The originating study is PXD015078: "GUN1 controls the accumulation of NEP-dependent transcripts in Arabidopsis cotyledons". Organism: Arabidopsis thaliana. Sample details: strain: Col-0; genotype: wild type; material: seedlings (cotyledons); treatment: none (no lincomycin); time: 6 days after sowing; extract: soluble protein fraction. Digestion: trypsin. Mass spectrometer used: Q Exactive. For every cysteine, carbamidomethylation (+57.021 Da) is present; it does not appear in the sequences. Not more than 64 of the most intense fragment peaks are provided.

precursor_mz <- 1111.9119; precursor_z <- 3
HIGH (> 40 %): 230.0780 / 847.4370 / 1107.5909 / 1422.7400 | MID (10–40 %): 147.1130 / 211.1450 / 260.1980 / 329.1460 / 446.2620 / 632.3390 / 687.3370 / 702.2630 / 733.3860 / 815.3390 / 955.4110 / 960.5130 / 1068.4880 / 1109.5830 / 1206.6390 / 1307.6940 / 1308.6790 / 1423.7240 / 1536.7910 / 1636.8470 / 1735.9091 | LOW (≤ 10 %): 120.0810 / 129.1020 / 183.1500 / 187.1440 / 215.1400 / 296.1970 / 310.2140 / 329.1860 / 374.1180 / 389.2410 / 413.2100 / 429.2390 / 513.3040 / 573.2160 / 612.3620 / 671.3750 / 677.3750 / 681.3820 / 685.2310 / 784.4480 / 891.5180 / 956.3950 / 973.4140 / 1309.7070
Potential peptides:
#1 DNVDEELGTLASQLIVTLDTVFLNTWGELK | high, 99%
Modified residues: none
Chemical formula: C149H237N35O51
Explained intensity: 76%
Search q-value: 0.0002
From protein: Indole glucosinolate O-methyltransferase 5 (IGMT5, Q9SRD4)
Location: 117-146
Organism: Arabidopsis thaliana
Observed mass: 3332.714 Da
Stretches of unproven order: D1-N2, D4-E5, G8-T9, L10-I15, T17-L18
Peak annotations: 1107.5909 y9, 847.4370 y7, 230.0780 b2, 1422.7400 y12, 1636.8470 y14, 960.5130 y8, 733.3860 y6, 446.2620 y4, 147.1130 y1, 1307.6940 y11, 702.2630 b6, 632.3390 y5, 1206.6390 y10, 1735.9091 y15, 329.1460 b3, 260.1980 y2, 1068.4880 b10-18, 815.3390 b7, 955.4110 b9-18, 120.0810 imm F, 956.3950 b9-17, 129.1020 y1-18, 973.4140 b9, 685.2310 b6-17, 389.2410 y3, 429.2390 y4-17, 215.1400 internal TL, 374.1180 internal DEE, 573.2160 b5, 187.1440 internal TL-28